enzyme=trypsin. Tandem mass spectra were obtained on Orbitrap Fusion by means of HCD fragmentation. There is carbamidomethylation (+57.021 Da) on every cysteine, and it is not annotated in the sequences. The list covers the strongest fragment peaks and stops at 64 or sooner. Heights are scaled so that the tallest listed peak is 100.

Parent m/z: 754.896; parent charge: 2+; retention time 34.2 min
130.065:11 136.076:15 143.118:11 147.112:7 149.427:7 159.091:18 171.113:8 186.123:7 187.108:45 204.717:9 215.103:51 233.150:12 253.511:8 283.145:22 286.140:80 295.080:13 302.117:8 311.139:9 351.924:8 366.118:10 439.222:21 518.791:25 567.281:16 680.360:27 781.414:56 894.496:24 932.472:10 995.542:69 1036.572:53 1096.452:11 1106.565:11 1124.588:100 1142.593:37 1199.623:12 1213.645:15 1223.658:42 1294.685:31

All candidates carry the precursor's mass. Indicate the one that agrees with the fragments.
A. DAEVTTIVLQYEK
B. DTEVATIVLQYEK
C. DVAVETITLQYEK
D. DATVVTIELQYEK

The peptide is DVAVETITLQYEK (C). Counting the matched b and y ions gives 4 for A, 4 for B, 12 for C and 4 for D.

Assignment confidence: firm, 99%
Peak identities: 147.112 [y(1)+] | 439.222 [y(3)+] | 567.281 [y(4)+] | 680.360 [y(5)+] | 781.414 [y(6)+] | 894.496 [y(7)+] | 995.542 [y(8)+] | 1124.588 [y(9)+] | 1223.658 [y(10)+] | 1294.685 [y(11)+] | 215.103 [b(2)+] | 286.140 [b(3)+] | 1106.565 [y(9)-H2O+] | 187.108 [a(2)+] | 143.118 [int. VA-CO] | 171.113 [int. VA] | 136.076 [imm(Y)]